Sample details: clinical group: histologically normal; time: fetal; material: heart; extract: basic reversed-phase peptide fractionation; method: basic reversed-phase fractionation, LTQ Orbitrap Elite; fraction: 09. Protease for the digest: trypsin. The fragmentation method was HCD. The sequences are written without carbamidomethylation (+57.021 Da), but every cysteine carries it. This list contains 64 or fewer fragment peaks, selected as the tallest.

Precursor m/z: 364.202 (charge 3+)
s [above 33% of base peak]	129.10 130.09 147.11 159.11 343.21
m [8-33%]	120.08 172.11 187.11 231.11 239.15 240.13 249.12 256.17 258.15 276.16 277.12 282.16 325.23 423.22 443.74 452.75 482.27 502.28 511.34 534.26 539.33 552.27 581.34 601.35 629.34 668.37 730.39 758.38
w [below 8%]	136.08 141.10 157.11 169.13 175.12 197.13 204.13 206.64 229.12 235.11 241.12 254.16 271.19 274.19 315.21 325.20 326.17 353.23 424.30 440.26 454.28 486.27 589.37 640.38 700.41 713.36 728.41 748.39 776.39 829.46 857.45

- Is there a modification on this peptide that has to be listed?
  No reportable modification.

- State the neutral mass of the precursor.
  Take the m/z, subtract 1.00728, multiply what remains by 3, and you get 1089.584 Da.

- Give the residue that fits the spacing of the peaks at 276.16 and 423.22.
  The difference is 147.06, which corresponds to phenylalanine (F), residue mass 147.07.

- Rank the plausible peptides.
  SVRPVEFEK
Certainty: 99%
Also possible: nothing close

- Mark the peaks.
  159.11 is a2 | 129.10 is y1-H2O | 147.11 is y1 | 343.21 is b3 | 130.09 is y1-NH3 | 258.15 is y2-H2O | 452.75 is y7^2+ | 120.08 is Imm-F | 539.33 is b5 | 482.27 is internal RPVE | 423.22 is y3 | 511.34 is a5 | 249.12 is internal EF-CO | 276.16 is y2 | 502.28 is y8^2+ | 552.27 is y4 | 534.26 is y4-H2O | 668.37 is b6 | 172.11 is b3^2+ | 277.12 is internal EF | 443.74 is y7-H2O^2+ | 187.11 is b2 | 440.26 is b4 | 169.13 is internal PV-CO | 748.39 is y6 | 325.20 is b3-H2O | 326.17 is y5^2+ | 353.23 is internal VRP | 640.38 is a6 | 315.21 is a3 | 254.16 is internal RP | 197.13 is internal PV | 229.12 is internal VE

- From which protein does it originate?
  Matrilin-1 (MATN1, P21941), residues 51 to 59.